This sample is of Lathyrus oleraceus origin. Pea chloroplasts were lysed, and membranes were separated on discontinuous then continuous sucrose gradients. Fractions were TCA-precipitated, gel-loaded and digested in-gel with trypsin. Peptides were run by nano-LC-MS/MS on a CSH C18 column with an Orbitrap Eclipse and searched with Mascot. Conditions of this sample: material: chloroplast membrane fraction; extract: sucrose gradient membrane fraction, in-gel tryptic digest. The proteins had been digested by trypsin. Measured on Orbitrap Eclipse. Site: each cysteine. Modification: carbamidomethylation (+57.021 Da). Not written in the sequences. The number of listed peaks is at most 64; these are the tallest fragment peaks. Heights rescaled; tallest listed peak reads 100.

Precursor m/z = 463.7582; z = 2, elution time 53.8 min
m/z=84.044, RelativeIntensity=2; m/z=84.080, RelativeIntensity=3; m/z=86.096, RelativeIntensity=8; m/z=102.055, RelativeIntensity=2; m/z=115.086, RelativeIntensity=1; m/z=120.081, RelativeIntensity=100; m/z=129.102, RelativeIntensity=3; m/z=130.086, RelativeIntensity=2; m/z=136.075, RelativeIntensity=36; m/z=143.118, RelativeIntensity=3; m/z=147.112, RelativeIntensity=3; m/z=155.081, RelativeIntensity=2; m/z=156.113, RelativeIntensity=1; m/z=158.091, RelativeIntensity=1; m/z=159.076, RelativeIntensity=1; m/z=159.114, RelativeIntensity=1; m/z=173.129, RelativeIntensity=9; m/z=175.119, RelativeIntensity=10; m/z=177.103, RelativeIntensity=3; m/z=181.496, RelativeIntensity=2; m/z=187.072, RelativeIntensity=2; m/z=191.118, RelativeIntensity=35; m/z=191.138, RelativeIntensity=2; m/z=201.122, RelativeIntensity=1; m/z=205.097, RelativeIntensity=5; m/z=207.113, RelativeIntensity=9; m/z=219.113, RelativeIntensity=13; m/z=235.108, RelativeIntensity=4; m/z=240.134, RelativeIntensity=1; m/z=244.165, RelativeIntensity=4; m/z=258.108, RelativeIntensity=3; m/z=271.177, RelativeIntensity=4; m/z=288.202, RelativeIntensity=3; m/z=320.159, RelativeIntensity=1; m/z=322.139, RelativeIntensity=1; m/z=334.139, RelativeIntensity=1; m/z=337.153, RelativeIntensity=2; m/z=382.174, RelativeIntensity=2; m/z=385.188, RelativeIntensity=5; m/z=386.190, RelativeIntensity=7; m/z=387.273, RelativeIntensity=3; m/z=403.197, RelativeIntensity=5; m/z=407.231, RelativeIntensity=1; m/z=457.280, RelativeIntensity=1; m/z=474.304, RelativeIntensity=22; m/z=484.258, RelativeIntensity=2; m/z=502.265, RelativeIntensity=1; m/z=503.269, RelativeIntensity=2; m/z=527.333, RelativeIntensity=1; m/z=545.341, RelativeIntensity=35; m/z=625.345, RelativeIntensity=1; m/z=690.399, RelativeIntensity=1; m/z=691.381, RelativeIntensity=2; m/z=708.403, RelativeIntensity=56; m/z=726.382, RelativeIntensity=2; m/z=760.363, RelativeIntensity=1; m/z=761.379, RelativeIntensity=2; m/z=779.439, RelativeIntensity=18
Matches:
1) FAYASVIR (prob. 99%)
Chemical formula: C44H67N11O11
Calculated mass: 925.5022 Da
Error: -0.3 ppm
Backbone bonds with an ion: 7 of 7
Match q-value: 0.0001
From protein: quinol--cytochrome-c reductase (KIW84_033120, A0A9D4XW23)
Residues: 157-164
Taxon: Pisum sativum
Order taken from the database: none
Peak assignments:
mz,ion
86.10,imm(L/I)
120.08,imm(F)
136.08,imm(Y)
158.09,y1-17
159.08,int(AS)
175.12,y1
191.12,a2
207.11,int(AY-28)
219.11,b2
235.11,int(AY)
271.18,y2-17
288.20,y2
322.14,int(YAS)
382.17,b3
387.27,y3
457.28,y4-17
474.30,y4
527.33,y5-18
545.34,y5
690.40,y6-18
691.38,y6-17
708.40,y6
779.44,y7